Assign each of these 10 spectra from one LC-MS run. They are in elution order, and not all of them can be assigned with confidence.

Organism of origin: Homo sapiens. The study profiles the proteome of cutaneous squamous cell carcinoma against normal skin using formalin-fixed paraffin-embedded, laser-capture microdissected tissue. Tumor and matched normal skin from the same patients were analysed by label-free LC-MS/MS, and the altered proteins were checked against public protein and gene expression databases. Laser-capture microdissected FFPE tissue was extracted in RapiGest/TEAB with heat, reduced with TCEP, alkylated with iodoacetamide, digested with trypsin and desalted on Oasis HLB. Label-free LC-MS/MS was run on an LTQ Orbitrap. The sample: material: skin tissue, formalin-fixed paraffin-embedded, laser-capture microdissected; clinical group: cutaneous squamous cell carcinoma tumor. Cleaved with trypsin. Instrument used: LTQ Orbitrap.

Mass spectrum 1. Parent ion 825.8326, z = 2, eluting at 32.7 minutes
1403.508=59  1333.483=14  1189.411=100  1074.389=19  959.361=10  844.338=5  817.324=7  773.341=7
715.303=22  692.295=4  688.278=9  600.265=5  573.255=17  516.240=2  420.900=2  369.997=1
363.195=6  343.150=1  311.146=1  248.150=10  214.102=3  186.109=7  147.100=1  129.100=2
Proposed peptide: (cam)-RAAEDDEDDDVDTK 50%; alternatively RAAE(cam)DDEDDDVDTK 10%; alternatively RAAED(cam)DEDDDVDTK 5%
Observed mass: 1649.651 Da
Peak labels for the leading candidate: y1-H2O = 129.10; b5 = 600.27; y6 = 692.30; b6 = 715.30; prec-NH3²⁺ = 817.32; b7 = 844.34; b8 = 959.36; b9 = 1074.39; b10 = 1189.41; b12 = 1403.51

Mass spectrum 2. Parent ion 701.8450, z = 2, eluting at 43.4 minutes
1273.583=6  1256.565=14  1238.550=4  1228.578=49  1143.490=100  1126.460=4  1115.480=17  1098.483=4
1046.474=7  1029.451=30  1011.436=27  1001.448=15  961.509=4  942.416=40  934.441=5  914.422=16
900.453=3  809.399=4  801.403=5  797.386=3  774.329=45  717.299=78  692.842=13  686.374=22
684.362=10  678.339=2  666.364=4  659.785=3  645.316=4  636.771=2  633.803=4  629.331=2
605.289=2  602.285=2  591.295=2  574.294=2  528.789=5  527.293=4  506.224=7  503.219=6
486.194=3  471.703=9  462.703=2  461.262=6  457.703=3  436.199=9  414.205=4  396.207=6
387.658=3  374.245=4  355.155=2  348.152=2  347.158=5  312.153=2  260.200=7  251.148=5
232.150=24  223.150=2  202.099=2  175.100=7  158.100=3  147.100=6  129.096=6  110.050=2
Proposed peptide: (cam)-SSDRVDGPASNLK 70%
Observed mass: 1401.675 Da
Peak labels: y2 = 260.20; y3 = 374.25; b8²⁺ = 436.20; y4 = 461.26; b9-H2O²⁺ = 462.70; b4-NH3 = 486.19; b4 = 503.22; b10-H2O²⁺ = 506.22; y10²⁺ = 528.79; a5 = 574.29; b5 = 602.29; y7 = 686.37; prec-H2O²⁺ = 692.84; b6 = 717.30; b7 = 774.33; y8 = 801.40; y9 = 900.45; a9 = 914.42; b9 = 942.42; b10-H2O = 1011.44; b10 = 1029.45; b11-NH3 = 1126.46; b11 = 1143.49; a12 = 1228.58; b12-H2O = 1238.55; b12 = 1256.57

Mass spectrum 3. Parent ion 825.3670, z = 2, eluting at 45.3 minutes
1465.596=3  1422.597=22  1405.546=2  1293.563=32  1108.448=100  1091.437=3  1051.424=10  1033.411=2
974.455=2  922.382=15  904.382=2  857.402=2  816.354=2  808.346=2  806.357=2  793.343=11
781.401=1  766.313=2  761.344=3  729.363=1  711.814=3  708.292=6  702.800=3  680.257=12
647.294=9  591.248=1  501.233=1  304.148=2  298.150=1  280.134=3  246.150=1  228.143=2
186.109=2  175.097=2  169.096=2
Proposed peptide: GAVEK(cam)GEELSC(cam)EER 75%
Observed mass: 1648.719 Da
Peak labels: y10²⁺ = 647.29; y5 = 680.26; y11-H2O²⁺ = 702.80; y11²⁺ = 711.81; y12²⁺ = 761.34; y6 = 793.34; prec-H2O²⁺ = 816.35; b8 = 857.40; y7-H2O = 904.38; y7 = 922.38; y8-H2O = 1033.41; y8 = 1051.42; y9-NH3 = 1091.44; y9 = 1108.45; y10 = 1293.56; y11 = 1422.60

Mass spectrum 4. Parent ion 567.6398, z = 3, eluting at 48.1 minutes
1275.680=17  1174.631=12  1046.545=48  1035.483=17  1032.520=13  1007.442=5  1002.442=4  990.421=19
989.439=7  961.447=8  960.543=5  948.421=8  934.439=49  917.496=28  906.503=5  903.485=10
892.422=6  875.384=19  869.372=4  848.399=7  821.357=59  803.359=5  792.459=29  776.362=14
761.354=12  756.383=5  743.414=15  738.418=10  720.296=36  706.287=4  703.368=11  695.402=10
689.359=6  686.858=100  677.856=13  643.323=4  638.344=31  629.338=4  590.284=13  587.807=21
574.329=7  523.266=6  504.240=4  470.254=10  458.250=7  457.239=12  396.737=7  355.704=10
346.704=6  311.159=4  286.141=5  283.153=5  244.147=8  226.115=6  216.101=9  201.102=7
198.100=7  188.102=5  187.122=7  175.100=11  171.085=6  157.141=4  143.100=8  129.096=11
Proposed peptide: NTLPTKETIEQEK(me)R 75%; alternatively NTLPTKETIEQE(me)KR 10%
Protein match: Thymosin beta-10 (TMSB10, P63313); Observed mass: 1699.898 Da
Peak labels for the leading candidate: a2 = 188.10; b2 = 216.10; y11³⁺ = 458.25; y4 = 574.33; y10-H2O²⁺ = 629.34; y10²⁺ = 638.34; y11-H2O²⁺ = 677.86; y5 = 703.37; y12²⁺ = 743.41; y7 = 917.50; y8 = 1046.55; y9 = 1174.63; y10 = 1275.68

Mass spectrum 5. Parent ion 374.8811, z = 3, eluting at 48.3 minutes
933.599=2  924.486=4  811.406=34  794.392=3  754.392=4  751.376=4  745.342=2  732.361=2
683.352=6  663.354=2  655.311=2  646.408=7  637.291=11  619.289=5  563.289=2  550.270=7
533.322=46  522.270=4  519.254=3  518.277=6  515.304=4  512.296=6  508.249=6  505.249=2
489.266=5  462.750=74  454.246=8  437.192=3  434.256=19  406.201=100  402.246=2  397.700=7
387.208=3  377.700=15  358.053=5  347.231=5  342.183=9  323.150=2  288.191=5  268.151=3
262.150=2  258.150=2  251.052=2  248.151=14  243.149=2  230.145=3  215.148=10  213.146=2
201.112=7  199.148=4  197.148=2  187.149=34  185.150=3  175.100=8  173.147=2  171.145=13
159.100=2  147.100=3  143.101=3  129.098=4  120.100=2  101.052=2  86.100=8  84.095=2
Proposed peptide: VVLGAH(cam)NLSR 75%
Observed mass: 1121.621 Da
Peak labels: y2 = 262.15; y5²⁺ = 342.18; y6²⁺ = 377.70; y7-NH3²⁺ = 397.70; y8-NH3²⁺ = 454.25; y8²⁺ = 462.75; y9²⁺ = 512.30; y5 = 683.35; y6 = 754.39; y7-NH3 = 794.39; y7 = 811.41; y8 = 924.49

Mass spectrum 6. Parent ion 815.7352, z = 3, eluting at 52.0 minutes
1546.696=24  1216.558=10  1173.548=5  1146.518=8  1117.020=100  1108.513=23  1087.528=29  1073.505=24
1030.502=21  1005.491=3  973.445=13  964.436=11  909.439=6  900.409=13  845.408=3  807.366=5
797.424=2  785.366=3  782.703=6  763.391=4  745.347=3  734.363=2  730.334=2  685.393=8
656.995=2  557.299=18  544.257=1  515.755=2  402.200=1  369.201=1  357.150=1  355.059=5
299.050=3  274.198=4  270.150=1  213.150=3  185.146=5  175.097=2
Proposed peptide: VLSSIEQK(me)SNEEGSEEKGPEVR 35%
Observed mass: 2444.184 Da
Peak labels: y5-H2O²⁺ = 270.15; y9²⁺ = 515.76; y10²⁺ = 544.26; y5 = 557.30; y6 = 685.39; y13²⁺ = 730.33; b15-H2O²⁺ = 807.37; y16-NH3²⁺ = 900.41; y17-H2O²⁺ = 964.44; y17²⁺ = 973.45; y9 = 1030.50; y19²⁺ = 1073.51; y10 = 1087.53; y20-NH3²⁺ = 1108.51; y20²⁺ = 1117.02; y21²⁺ = 1173.55; y11 = 1216.56; y14 = 1546.70

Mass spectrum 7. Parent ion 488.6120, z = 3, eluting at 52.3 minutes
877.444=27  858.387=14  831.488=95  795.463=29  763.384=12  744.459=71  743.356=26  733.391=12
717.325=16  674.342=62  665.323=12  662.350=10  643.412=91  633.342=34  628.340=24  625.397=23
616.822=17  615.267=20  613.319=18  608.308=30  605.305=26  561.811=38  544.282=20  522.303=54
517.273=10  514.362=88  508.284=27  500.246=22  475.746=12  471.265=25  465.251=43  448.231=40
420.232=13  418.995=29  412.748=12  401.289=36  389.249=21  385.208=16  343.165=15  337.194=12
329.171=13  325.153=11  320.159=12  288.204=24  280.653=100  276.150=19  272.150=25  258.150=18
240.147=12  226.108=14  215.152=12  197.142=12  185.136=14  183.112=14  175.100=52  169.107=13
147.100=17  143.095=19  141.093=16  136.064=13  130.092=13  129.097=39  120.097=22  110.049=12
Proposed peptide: RYQK(cam)STELLIR 70%
Observed mass: 1462.814 Da
Peak labels: y2 = 288.20; y3 = 401.29; a3 = 420.23; b3 = 448.23; b7²⁺ = 475.75; y4 = 514.36; y5-H2O = 625.40; b4 = 633.34; y5 = 643.41; y6 = 744.46; y7 = 831.49

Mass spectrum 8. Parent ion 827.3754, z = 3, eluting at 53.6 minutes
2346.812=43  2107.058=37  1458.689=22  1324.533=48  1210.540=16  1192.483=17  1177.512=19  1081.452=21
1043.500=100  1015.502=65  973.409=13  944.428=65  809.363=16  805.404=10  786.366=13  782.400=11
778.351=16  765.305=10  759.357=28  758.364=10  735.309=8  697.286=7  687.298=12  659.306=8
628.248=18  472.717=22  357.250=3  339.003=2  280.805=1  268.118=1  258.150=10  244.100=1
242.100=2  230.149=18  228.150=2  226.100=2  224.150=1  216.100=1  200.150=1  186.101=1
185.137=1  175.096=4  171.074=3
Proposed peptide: (cam)-TVETRDGQVINETSQHHDDLE 30%
Observed mass: 2479.104 Da
Peak labels: a2 = 230.15; b2 = 258.15; b8²⁺ = 472.72; y5 = 628.25; b6 = 759.36; y6 = 765.31; b8 = 944.43; a9 = 1015.50; b9 = 1043.50; y9 = 1081.45; y10-H2O = 1192.48; y11 = 1324.53

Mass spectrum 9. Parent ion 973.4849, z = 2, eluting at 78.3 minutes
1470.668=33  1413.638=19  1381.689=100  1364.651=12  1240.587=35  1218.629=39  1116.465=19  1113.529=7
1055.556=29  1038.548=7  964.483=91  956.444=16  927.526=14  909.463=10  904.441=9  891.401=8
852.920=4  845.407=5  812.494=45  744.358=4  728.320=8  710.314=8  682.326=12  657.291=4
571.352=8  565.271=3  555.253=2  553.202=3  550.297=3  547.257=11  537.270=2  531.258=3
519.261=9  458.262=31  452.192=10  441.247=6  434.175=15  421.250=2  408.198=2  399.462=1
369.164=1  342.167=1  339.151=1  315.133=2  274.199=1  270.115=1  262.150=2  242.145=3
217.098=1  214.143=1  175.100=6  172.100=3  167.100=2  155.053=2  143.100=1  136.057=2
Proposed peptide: (cam)-EQHLYYQDQLLPVSR 30%; alternatively EQH(cam)LYYQDQLLPVSR 25%; alternatively E(cam)QHLYYQDQLLPVSR 10%
Observed mass: 1944.955 Da
Peak labels for the leading candidate: y2 = 262.15; b2 = 315.13; b3-H2O = 434.18; y4-NH3 = 441.25; b3 = 452.19; b4-H2O = 547.26; b4 = 565.27; y5 = 571.35; b5-H2O = 710.31; y7 = 812.49; b6 = 891.40; y8 = 927.53; prec-H2O²⁺ = 964.48; y9-NH3 = 1038.55; b8-H2O = 1116.47; y10 = 1218.63; y11 = 1381.69

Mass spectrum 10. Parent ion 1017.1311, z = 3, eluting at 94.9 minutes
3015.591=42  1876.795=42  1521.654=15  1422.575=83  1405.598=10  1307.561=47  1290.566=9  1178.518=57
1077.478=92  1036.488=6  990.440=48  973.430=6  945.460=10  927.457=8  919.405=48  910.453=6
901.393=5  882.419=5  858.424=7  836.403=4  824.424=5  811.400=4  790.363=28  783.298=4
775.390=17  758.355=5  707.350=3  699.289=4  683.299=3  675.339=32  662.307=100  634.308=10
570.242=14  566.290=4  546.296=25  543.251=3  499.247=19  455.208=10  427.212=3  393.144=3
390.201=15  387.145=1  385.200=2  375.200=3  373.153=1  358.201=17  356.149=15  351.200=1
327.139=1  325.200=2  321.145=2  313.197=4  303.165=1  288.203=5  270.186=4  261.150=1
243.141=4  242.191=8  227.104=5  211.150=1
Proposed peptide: (cam)-VLDNYLTSPLPEEVDETSAEDEGVSQR 70%
Observed mass: 3048.371 Da
Peak labels: int(PEEV) = 455.21; b4 = 499.25; y5 = 546.30; b5 = 662.31; y6 = 675.34; b6 = 775.39; y7 = 790.36; b7-H2O = 858.42; y8-H2O = 901.39; y8 = 919.41; b8-H2O = 945.46; y9 = 990.44; y10 = 1077.48; y11 = 1178.52; y12 = 1307.56; y13 = 1422.58; y14 = 1521.65; y17 = 1876.80